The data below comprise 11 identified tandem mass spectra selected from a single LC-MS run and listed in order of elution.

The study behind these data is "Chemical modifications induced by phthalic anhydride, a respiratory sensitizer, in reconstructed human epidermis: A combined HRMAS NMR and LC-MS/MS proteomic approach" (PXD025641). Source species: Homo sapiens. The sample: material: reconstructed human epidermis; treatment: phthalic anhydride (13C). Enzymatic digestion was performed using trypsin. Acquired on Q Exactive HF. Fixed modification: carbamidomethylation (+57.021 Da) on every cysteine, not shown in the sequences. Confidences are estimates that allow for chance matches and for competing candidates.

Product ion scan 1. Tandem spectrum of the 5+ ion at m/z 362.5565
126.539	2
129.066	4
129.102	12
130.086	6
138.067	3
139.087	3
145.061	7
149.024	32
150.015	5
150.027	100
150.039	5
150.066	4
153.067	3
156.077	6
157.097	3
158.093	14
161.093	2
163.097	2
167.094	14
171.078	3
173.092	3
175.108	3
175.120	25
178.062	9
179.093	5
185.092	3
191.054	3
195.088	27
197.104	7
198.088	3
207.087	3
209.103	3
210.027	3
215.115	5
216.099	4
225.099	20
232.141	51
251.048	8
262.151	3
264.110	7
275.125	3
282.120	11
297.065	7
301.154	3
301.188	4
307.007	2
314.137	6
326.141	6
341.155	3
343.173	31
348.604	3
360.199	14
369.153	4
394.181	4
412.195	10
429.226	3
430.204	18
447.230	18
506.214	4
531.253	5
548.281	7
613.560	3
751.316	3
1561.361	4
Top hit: HGSSSGSSSSYGQHGSGSR (0.90)
Modifications: none; Intensity explained: 18%; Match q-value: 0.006; Neutral mass: 1807.746 Da; Order not fixed by the main ion series: H1-G2, S5-G17
Ion assignments:
126.539	2	n/a
129.066	4	n/a
129.102	12	n/a
130.086	6	n/a
138.067	3	n/a
139.087	3	n/a
145.061	7	n/a
149.024	32	n/a
150.015	5	n/a
150.027	100	n/a
150.039	5	n/a
150.066	4	n/a
153.067	3	n/a
156.077	6	n/a
157.097	3	n/a
158.093	14	y1-NH3
161.093	2	n/a
163.097	2	n/a
167.094	14	a2
171.078	3	n/a
173.092	3	n/a
175.108	3	n/a
175.120	25	y1
178.062	9	n/a
179.093	5	n/a
185.092	3	n/a
191.054	3	n/a
195.088	27	b2
197.104	7	n/a
198.088	3	n/a
207.087	3	n/a
209.103	3	n/a
210.027	3	n/a
215.115	5	n/a
216.099	4	n/a
225.099	20	n/a
232.141	51	n/a
251.048	8	n/a
262.151	3	y2
264.110	7	b3-H2O
275.125	3	n/a
282.120	11	b3
297.065	7	n/a
301.154	3	n/a
301.188	4	n/a
307.007	2	n/a
314.137	6	n/a
326.141	6	n/a
341.155	3	a4
343.173	31	n/a
348.604	3	n/a
360.199	14	n/a
369.153	4	b4
394.181	4	n/a
412.195	10	n/a
429.226	3	n/a
430.204	18	n/a
447.230	18	n/a
506.214	4	n/a
531.253	5	n/a
548.281	7	n/a
613.560	3	n/a
751.316	3	n/a
1561.361	4	n/a

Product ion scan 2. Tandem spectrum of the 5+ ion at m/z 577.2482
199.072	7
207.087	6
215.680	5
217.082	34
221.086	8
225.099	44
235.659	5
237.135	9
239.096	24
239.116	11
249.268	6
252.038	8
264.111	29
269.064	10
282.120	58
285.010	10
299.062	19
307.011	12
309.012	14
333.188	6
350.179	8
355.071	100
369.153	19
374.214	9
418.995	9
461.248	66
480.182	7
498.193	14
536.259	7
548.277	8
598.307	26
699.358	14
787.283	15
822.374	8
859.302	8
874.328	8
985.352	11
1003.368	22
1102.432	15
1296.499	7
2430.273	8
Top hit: SGHSESSDSEVHSGGSHTHSGHTHSQAR (0.90)
Modifications: none; Intensity explained: 62%; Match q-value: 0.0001; Neutral mass: 2881.205 Da; Order not fixed by the main ion series: S1-H3, S6-D8, S13-H22, Q26-R28
Ion assignments:
199.072	7	internal-SE-H2O
207.087	6	internal-HS-H2O
215.680	5	n/a
217.082	34	internal-SE
221.086	8	n/a
225.099	44	internal-HS
235.659	5	n/a
237.135	9	internal-VH
239.096	24	n/a
239.116	11	internal-HT
249.268	6	n/a
252.038	8	n/a
264.111	29	b3-H2O
269.064	10	n/a
282.120	58	b3
285.010	10	n/a
299.062	19	n/a
307.011	12	n/a
309.012	14	n/a
333.188	6	n/a
350.179	8	y6^2
355.071	100	n/a
369.153	19	b4
374.214	9	y3
418.995	9	n/a
461.248	66	y4
480.182	7	b5-H2O
498.193	14	b5
536.259	7	n/a
548.277	8	n/a
598.307	26	y5
699.358	14	y6
787.283	15	b8
822.374	8	y16^2
859.302	8	n/a
874.328	8	b9
985.352	11	b10-H2O
1003.368	22	b10
1102.432	15	b11
1296.499	7	n/a
2430.273	8	n/a

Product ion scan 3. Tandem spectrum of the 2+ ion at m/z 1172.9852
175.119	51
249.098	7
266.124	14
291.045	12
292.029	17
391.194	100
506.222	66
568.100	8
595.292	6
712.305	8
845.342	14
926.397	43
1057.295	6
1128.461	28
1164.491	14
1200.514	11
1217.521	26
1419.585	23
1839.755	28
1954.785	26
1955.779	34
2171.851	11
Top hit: HQGSSVSQDSDSERHSDDSER (0.90)
Modifications: none; Intensity explained: 86%; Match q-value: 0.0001; Neutral mass: 2343.956 Da; Order not fixed by the main ion series: H1-Q2, G3-D9, S10-D11, S12-R14, H15-D17, S19-E20
Ion assignments:
175.119	51	y1
249.098	7	b2-NH3
266.124	14	b2
291.045	12	n/a
292.029	17	n/a
391.194	100	y3
506.222	66	y4
568.100	8	n/a
595.292	6	n/a
712.305	8	n/a
845.342	14	y7
926.397	43	b9
1057.295	6	n/a
1128.461	28	b11
1164.491	14	p-NH3^2
1200.514	11	n/a
1217.521	26	y10
1419.585	23	y12
1839.755	28	b17
1954.785	26	b18
1955.779	34	b18 13C
2171.851	11	n/a

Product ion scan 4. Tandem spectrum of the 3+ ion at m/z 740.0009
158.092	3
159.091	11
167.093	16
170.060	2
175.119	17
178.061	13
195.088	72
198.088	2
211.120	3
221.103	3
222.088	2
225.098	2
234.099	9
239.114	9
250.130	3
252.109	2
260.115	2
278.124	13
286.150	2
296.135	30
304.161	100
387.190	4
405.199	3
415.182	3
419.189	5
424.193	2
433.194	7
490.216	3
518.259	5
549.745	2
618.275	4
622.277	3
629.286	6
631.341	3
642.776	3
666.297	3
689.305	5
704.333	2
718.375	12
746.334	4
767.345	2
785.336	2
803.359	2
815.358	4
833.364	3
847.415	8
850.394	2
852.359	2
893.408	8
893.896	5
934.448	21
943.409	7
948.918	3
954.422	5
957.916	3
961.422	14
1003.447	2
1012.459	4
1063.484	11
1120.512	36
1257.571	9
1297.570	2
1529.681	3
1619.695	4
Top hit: GHTHGQAGSQHGESESIVDER (0.99)
Modifications: none; Intensity explained: 84%; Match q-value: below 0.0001; Neutral mass: 2216.981 Da; Order not fixed by the main ion series: G1-H2
Ion assignments:
158.092	3	y1-NH3
159.091	11	n/a
167.093	16	a2
170.060	2	n/a
175.119	17	y1
178.061	13	n/a
195.088	72	b2
198.088	2	n/a
211.120	3	internal-HT-CO
221.103	3	internal-HT-H2O
222.088	2	n/a
225.098	2	n/a
234.099	9	n/a
239.114	9	internal-HT
250.130	3	n/a
252.109	2	n/a
260.115	2	n/a
278.124	13	b3-H2O
286.150	2	y2-H2O
296.135	30	b3
304.161	100	y2
387.190	4	n/a
405.199	3	a4
415.182	3	b4-H2O
419.189	5	y3
424.193	2	internal-THGQ
433.194	7	b4
490.216	3	b5
518.259	5	y4
549.745	2	b11^2
618.275	4	b6
622.277	3	n/a
629.286	6	y11^2
631.341	3	y5
642.776	3	b13^2
666.297	3	n/a
689.305	5	b7
704.333	2	n/a
718.375	12	y6
746.334	4	b8
767.345	2	n/a
785.336	2	n/a
803.359	2	n/a
815.358	4	b9-H2O
833.364	3	b9
847.415	8	y7
850.394	2	n/a
852.359	2	n/a
893.408	8	y17^2
893.896	5	n/a
934.448	21	y8
943.409	7	b10-H2O
948.918	3	b19-H2O^2
954.422	5	n/a
957.916	3	b19^2
961.422	14	b10
1003.447	2	y19-H2O^2
1012.459	4	y19^2
1063.484	11	y9
1120.512	36	y10
1257.571	9	y11
1297.570	2	n/a
1529.681	3	y14
1619.695	4	n/a

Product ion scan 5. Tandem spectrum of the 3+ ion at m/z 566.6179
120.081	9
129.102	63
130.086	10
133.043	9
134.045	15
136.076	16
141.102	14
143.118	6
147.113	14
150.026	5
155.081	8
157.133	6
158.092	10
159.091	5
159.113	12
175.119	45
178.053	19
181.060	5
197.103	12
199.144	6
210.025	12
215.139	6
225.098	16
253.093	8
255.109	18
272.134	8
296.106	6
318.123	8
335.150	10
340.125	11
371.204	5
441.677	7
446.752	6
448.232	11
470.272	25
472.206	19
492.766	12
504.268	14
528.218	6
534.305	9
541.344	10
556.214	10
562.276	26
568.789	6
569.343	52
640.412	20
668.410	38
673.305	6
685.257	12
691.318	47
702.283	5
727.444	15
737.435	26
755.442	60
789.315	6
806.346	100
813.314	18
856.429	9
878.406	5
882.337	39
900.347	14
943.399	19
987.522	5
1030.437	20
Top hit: DRVVVVSHDENLCR (0.99)
Modifications: only the fixed ones; Intensity explained: 64%; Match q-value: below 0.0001; Neutral mass: 1696.832 Da; Order not fixed by the main ion series: D1-R2
Ion assignments:
120.081	9	n/a
129.102	63	n/a
130.086	10	n/a
133.043	9	immonium C(cam)
134.045	15	n/a
136.076	16	n/a
141.102	14	n/a
143.118	6	n/a
147.113	14	n/a
150.026	5	n/a
155.081	8	n/a
157.133	6	n/a
158.092	10	y1-NH3
159.091	5	n/a
159.113	12	n/a
175.119	45	y1
178.053	19	n/a
181.060	5	n/a
197.103	12	internal-SH-CO
199.144	6	internal-VV
210.025	12	n/a
215.139	6	n/a
225.098	16	internal-SH
253.093	8	internal-HD
255.109	18	b2-NH3
272.134	8	b2
296.106	6	n/a
318.123	8	y2-NH3
335.150	10	y2
340.125	11	internal-SHD
371.204	5	b3
441.677	7	n/a
446.752	6	b8^2
448.232	11	y3
470.272	25	b4
472.206	19	y7^2
492.766	12	n/a
504.268	14	b9^2
528.218	6	n/a
534.305	9	n/a
541.344	10	a5
556.214	10	n/a
562.276	26	y4
568.789	6	b10^2
569.343	52	b5
640.412	20	a6
668.410	38	b6
673.305	6	y5-H2O
685.257	12	n/a
691.318	47	y5
702.283	5	n/a
727.444	15	a7
737.435	26	b7-H2O
755.442	60	b7
789.315	6	y6-NH3
806.346	100	y6
813.314	18	n/a
856.429	9	n/a
878.406	5	n/a
882.337	39	n/a
900.347	14	n/a
943.399	19	y7
987.522	5	n/a
1030.437	20	y8

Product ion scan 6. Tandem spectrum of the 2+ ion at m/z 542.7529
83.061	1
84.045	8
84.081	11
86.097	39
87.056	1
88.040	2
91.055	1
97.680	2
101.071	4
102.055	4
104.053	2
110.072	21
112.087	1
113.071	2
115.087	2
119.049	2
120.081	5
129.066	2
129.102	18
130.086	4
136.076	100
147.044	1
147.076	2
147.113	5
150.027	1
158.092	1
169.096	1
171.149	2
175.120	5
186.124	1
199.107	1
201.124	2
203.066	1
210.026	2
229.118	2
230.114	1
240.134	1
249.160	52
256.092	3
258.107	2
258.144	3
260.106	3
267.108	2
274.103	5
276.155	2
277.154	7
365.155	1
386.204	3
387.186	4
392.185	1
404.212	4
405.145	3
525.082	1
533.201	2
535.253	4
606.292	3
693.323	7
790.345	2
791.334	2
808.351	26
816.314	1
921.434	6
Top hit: YLDSAMQEK (0.99)
Modifications: none; Intensity explained: 84%; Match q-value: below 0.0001; Neutral mass: 1083.491 Da; Order not fixed by the main ion series: none
Ion assignments:
83.061	1	n/a
84.045	8	immonium E-H2O
84.081	11	immonium K-NH3
86.097	39	immonium L/I
87.056	1	n/a
88.040	2	immonium D
91.055	1	n/a
97.680	2	n/a
101.071	4	immonium Q
102.055	4	immonium E
104.053	2	immonium M
110.072	21	n/a
112.087	1	n/a
113.071	2	n/a
115.087	2	n/a
119.049	2	n/a
120.081	5	n/a
129.066	2	n/a
129.102	18	y1-H2O
130.086	4	y1-NH3
136.076	100	immonium Y
147.044	1	n/a
147.076	2	n/a
147.113	5	y1
150.027	1	n/a
158.092	1	n/a
169.096	1	n/a
171.149	2	n/a
175.120	5	n/a
186.124	1	n/a
199.107	1	n/a
201.124	2	internal-LD-CO
203.066	1	internal-DS
210.026	2	n/a
229.118	2	internal-LD
230.114	1	internal-QE-CO
240.134	1	n/a
249.160	52	a2
256.092	3	internal-DSA-H2O
258.107	2	internal-QE
258.144	3	y2-H2O
260.106	3	internal-MQ
267.108	2	n/a
274.103	5	internal-DSA
276.155	2	y2
277.154	7	b2
365.155	1	n/a
386.204	3	y3-H2O
387.186	4	y3-NH3
392.185	1	b3
404.212	4	y3
405.145	3	internal-DSAM
525.082	1	n/a
533.201	2	n/a
535.253	4	y4
606.292	3	y5
693.323	7	y6
790.345	2	y7-H2O
791.334	2	b7-H2O
808.351	26	y7
816.314	1	n/a
921.434	6	y8

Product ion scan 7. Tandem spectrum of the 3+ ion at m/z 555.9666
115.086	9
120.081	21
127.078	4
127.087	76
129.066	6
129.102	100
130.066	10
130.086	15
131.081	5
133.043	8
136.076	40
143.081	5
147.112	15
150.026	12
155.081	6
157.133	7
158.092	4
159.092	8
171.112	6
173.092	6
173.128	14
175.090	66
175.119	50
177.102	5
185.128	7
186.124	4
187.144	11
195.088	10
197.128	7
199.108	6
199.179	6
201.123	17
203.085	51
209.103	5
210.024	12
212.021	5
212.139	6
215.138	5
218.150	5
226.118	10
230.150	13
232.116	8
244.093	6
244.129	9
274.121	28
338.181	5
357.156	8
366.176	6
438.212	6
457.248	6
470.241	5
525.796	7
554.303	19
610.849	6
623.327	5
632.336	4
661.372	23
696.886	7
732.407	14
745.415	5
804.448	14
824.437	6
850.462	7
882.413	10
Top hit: AMAATLGAGTPPRPQAR (0.90)
Modifications: none; Intensity explained: 35%; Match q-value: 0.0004; Neutral mass: 1664.878 Da; Order not fixed by the main ion series: A1-M2, A8-A16
Ion assignments:
115.086	9	n/a
120.081	21	n/a
127.078	4	n/a
127.087	76	n/a
129.066	6	n/a
129.102	100	n/a
130.066	10	n/a
130.086	15	n/a
131.081	5	n/a
133.043	8	n/a
136.076	40	n/a
143.081	5	n/a
147.112	15	n/a
150.026	12	n/a
155.081	6	n/a
157.133	7	n/a
158.092	4	y1-NH3
159.092	8	n/a
171.112	6	n/a
173.092	6	n/a
173.128	14	n/a
175.090	66	a2
175.119	50	y1
177.102	5	n/a
185.128	7	n/a
186.124	4	n/a
187.144	11	n/a
195.088	10	n/a
197.128	7	n/a
199.108	6	n/a
199.179	6	n/a
201.123	17	n/a
203.085	51	b2
209.103	5	n/a
210.024	12	n/a
212.021	5	n/a
212.139	6	n/a
215.138	5	n/a
218.150	5	n/a
226.118	10	internal-AAT-H2O
230.150	13	n/a
232.116	8	n/a
244.093	6	n/a
244.129	9	internal-AAT
274.121	28	b3
338.181	5	n/a
357.156	8	n/a
366.176	6	n/a
438.212	6	n/a
457.248	6	n/a
470.241	5	n/a
525.796	7	y10^2
554.303	19	y11^2
610.849	6	y12^2
623.327	5	n/a
632.336	4	n/a
661.372	23	y13^2
696.886	7	y14^2
732.407	14	y15^2
745.415	5	n/a
804.448	14	y7-NH3
824.437	6	n/a
850.462	7	n/a
882.413	10	n/a

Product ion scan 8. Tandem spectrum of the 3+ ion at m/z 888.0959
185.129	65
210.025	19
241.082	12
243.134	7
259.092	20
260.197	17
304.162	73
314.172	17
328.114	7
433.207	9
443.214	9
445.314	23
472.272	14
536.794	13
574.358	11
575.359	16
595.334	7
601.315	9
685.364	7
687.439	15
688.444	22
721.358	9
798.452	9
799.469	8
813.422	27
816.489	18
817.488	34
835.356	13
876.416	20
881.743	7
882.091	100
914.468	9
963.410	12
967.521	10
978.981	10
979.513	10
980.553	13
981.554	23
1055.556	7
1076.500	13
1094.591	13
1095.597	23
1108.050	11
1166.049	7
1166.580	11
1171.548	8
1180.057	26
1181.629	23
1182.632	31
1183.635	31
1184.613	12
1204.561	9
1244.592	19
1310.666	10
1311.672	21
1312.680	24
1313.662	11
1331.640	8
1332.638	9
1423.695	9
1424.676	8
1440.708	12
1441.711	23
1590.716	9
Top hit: QYREEEQLQQEEEQLLREER (0.99)
Modifications: none; Intensity explained: 40%; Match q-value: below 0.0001; Neutral mass: 2661.266 Da; Order not fixed by the main ion series: Q1-E5, Q14-R17
Ion assignments:
185.129	65	n/a
210.025	19	n/a
241.082	12	n/a
243.134	7	n/a
259.092	20	n/a
260.197	17	n/a
304.162	73	y2
314.172	17	n/a
328.114	7	n/a
433.207	9	y3
443.214	9	n/a
445.314	23	n/a
472.272	14	y7^2
536.794	13	y8^2
574.358	11	n/a
575.359	16	n/a
595.334	7	n/a
601.315	9	y9^2
685.364	7	y5-NH3
687.439	15	n/a
688.444	22	n/a
721.358	9	y11-NH3^2
798.452	9	y6-NH3
799.469	8	n/a
813.422	27	n/a
816.489	18	n/a
817.488	34	n/a
835.356	13	b6
876.416	20	n/a
881.743	7	n/a
882.091	100	p-H2O^3
914.468	9	y14^2
963.410	12	b7
967.521	10	n/a
978.981	10	y15^2
979.513	10	n/a
980.553	13	n/a
981.554	23	n/a
1055.556	7	y8-NH3
1076.500	13	b8
1094.591	13	n/a
1095.597	23	n/a
1108.050	11	n/a
1166.049	7	n/a
1166.580	11	n/a
1171.548	8	b18-NH3^2
1180.057	26	b18^2
1181.629	23	n/a
1182.632	31	n/a
1183.635	31	n/a
1184.613	12	y9-NH3
1204.561	9	b9
1244.592	19	b19^2
1310.666	10	n/a
1311.672	21	n/a
1312.680	24	n/a
1313.662	11	n/a
1331.640	8	p^2
1332.638	9	b10
1423.695	9	n/a
1424.676	8	n/a
1440.708	12	y11-H2O
1441.711	23	y11-NH3
1590.716	9	b12

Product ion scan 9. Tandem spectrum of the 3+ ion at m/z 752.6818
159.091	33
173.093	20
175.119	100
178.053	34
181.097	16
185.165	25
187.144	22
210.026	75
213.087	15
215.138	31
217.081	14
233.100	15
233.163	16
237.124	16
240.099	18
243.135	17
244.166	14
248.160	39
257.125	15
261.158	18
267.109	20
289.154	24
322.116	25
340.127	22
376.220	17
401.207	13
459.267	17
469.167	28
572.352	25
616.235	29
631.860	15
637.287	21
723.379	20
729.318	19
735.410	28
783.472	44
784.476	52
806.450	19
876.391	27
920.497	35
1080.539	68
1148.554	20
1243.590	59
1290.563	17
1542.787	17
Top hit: SDHEFLFHYCNAYLNAVR (0.99)
Modifications: only the fixed ones; Intensity explained: 45%; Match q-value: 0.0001; Neutral mass: 2255.024 Da; Order not fixed by the main ion series: S1-H3, N15-V17
Ion assignments:
159.091	33	n/a
173.093	20	n/a
175.119	100	y1
178.053	34	n/a
181.097	16	n/a
185.165	25	n/a
187.144	22	n/a
210.026	75	n/a
213.087	15	n/a
215.138	31	n/a
217.081	14	n/a
233.100	15	n/a
233.163	16	internal-FL-CO
237.124	16	n/a
240.099	18	n/a
243.135	17	n/a
244.166	14	n/a
248.160	39	n/a
257.125	15	n/a
261.158	18	internal-FL
267.109	20	internal-HE
289.154	24	n/a
322.116	25	b3-H2O
340.127	22	b3
376.220	17	n/a
401.207	13	n/a
459.267	17	y4
469.167	28	b4
572.352	25	y5
616.235	29	b5
631.860	15	n/a
637.287	21	n/a
723.379	20	n/a
729.318	19	b6
735.410	28	y6
783.472	44	n/a
784.476	52	n/a
806.450	19	y7
876.391	27	b7
920.497	35	y8
1080.539	68	y9
1148.554	20	n/a
1243.590	59	y10
1290.563	17	n/a
1542.787	17	n/a

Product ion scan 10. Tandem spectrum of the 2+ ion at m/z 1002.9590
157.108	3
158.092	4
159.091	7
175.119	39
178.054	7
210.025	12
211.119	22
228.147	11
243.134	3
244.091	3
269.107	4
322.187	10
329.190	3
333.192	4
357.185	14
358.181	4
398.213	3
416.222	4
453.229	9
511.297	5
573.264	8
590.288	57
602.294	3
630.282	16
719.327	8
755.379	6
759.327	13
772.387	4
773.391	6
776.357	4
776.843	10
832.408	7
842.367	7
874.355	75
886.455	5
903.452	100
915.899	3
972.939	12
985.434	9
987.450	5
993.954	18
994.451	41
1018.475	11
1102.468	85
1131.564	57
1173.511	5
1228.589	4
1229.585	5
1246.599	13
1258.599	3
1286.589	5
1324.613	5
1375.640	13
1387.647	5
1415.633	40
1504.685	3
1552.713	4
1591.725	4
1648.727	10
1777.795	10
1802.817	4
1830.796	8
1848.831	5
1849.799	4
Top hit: AREGSEEDLDALEHMFR (0.99)
Modifications: none; Intensity explained: 87%; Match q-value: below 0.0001; Neutral mass: 2003.903 Da; Order not fixed by the main ion series: A1-R2
Ion assignments:
157.108	3	y1-H2O
158.092	4	y1-NH3
159.091	7	n/a
175.119	39	y1
178.054	7	n/a
210.025	12	n/a
211.119	22	b2-NH3
228.147	11	b2
243.134	3	internal-LE
244.091	3	n/a
269.107	4	internal-HM
322.187	10	y2
329.190	3	a3
333.192	4	n/a
357.185	14	b3
358.181	4	n/a
398.213	3	n/a
416.222	4	n/a
453.229	9	y3
511.297	5	n/a
573.264	8	y4-NH3
590.288	57	y4
602.294	3	a6
630.282	16	b6
719.327	8	y5
755.379	6	n/a
759.327	13	b7
772.387	4	n/a
773.391	6	n/a
776.357	4	n/a
776.843	10	b14^2
832.408	7	y6
842.367	7	b15^2
874.355	75	b8
886.455	5	n/a
903.452	100	y7
915.899	3	b16^2
972.939	12	n/a
985.434	9	n/a
987.450	5	b9
993.954	18	p-H2O^2
994.451	41	p-NH3^2
1018.475	11	y8
1102.468	85	b10
1131.564	57	y9
1173.511	5	b11
1228.589	4	y10-H2O
1229.585	5	y10-NH3
1246.599	13	y10
1258.599	3	a12
1286.589	5	b12
1324.613	5	n/a
1375.640	13	y11
1387.647	5	n/a
1415.633	40	b13
1504.685	3	y12
1552.713	4	b14
1591.725	4	y13
1648.727	10	y14
1777.795	10	y15
1802.817	4	a16
1830.796	8	b16
1848.831	5	n/a
1849.799	4	n/a

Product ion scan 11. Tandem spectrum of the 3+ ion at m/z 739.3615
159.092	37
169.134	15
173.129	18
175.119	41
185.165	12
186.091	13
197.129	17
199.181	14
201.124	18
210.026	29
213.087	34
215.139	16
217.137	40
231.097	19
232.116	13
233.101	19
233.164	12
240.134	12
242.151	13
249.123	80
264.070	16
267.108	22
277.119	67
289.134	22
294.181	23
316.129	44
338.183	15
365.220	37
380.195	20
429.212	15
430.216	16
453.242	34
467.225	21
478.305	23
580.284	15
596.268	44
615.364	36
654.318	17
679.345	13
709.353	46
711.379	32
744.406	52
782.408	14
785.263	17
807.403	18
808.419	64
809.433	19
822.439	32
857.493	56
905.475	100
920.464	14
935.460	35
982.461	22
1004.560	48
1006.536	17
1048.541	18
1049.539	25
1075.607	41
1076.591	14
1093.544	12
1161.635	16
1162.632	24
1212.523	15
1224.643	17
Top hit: FETEKNNGAGYFLEHLAFK as its M+1 isotope (0.90)
Modifications: none; Intensity explained: 26%; Neutral mass: 2215.063 Da (M+1 peak); Order not fixed by the main ion series: F1-E2, T3-A9, G10-Y11, F18-K19
Ion assignments:
159.092	37	n/a
169.134	15	n/a
173.129	18	n/a
175.119	41	n/a
185.165	12	n/a
186.091	13	n/a
197.129	17	n/a
199.181	14	n/a
201.124	18	n/a
210.026	29	n/a
213.087	34	n/a
215.139	16	n/a
217.137	40	n/a
231.097	19	n/a
232.116	13	n/a
233.101	19	n/a
233.164	12	n/a
240.134	12	n/a
242.151	13	n/a
249.123	80	a2
264.070	16	n/a
267.108	22	n/a
277.119	67	b2
289.134	22	n/a
294.181	23	y2
316.129	44	n/a
338.183	15	n/a
365.220	37	y3
380.195	20	internal-LEH
429.212	15	n/a
430.216	16	n/a
453.242	34	n/a
467.225	21	n/a
478.305	23	y4
580.284	15	n/a
596.268	44	n/a
615.364	36	y5
654.318	17	n/a
679.345	13	n/a
709.353	46	n/a
711.379	32	n/a
744.406	52	y6
782.408	14	n/a
785.263	17	n/a
807.403	18	n/a
808.419	64	n/a
809.433	19	n/a
822.439	32	n/a
857.493	56	y7
905.475	100	n/a
920.464	14	n/a
935.460	35	n/a
982.461	22	n/a
1004.560	48	y8
1006.536	17	n/a
1048.541	18	n/a
1049.539	25	n/a
1075.607	41	n/a
1076.591	14	n/a
1093.544	12	n/a
1161.635	16	n/a
1162.632	24	n/a
1212.523	15	n/a
1224.643	17	y10